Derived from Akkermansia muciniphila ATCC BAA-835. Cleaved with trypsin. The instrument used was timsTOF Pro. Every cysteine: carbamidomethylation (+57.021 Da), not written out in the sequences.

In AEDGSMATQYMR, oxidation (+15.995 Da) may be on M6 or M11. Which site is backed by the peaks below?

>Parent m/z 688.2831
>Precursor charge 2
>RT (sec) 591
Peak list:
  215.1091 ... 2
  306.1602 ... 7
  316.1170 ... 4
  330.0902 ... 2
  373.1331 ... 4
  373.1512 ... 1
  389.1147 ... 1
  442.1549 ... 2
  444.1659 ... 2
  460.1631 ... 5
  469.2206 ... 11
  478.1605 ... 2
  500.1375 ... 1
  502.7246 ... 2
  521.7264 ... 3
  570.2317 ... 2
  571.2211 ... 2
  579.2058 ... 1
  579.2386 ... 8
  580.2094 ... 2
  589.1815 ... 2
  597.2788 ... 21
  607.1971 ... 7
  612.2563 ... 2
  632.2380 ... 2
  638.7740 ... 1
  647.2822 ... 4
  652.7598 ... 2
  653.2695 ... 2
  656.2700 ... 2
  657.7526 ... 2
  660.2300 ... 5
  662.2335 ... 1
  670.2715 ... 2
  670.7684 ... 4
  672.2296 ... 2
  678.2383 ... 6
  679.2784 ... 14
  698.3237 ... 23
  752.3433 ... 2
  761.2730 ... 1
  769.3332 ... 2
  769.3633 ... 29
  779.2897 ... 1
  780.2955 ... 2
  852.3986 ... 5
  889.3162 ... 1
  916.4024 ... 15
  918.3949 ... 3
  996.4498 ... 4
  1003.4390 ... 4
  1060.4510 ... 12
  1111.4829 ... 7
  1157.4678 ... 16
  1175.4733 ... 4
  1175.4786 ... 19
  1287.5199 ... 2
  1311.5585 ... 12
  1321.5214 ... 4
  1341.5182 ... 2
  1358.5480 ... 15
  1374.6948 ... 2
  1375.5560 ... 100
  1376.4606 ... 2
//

Modification site M6, peptide AEDGSM(+15.99)ATQYMR. M6 accounts for y4 at 597.2788, y5 at 698.3237 and y6 at 769.3633, which M11 cannot do.

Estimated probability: 0.99
Fragment matches:
m/z 1375.5560: precursor
m/z 769.3633: y6
m/z 698.3237: y5
m/z 597.2788: y4
m/z 1175.4786: y10
m/z 1157.4678: y10-H2O
m/z 916.4024: y7
m/z 679.2784: precursor-H2O^2
m/z 1060.4510: y9
m/z 469.2206: y3
m/z 579.2386: y10-H2O^2
m/z 306.1602: y2
m/z 607.1971: b6
m/z 1111.4829: y10-CH4SO
m/z 678.2383: b7
m/z 852.3986: y7-CH4SO
m/z 460.1631: b5
m/z 660.2300: b7-H2O
m/z 1003.4390: y8
m/z 996.4498: y9-CH4SO
m/z 373.1331: b4
m/z 316.1170: b3
m/z 521.7264: y9-H2O^2
m/z 1287.5199: y11-NH3
m/z 442.1549: b5-H2O
m/z 589.1815: b6-H2O
m/z 752.3433: y6-NH3
m/z 652.7598: y11^2
m/z 779.2897: b8
m/z 761.2730: b8-H2O
m/z 579.2058: a6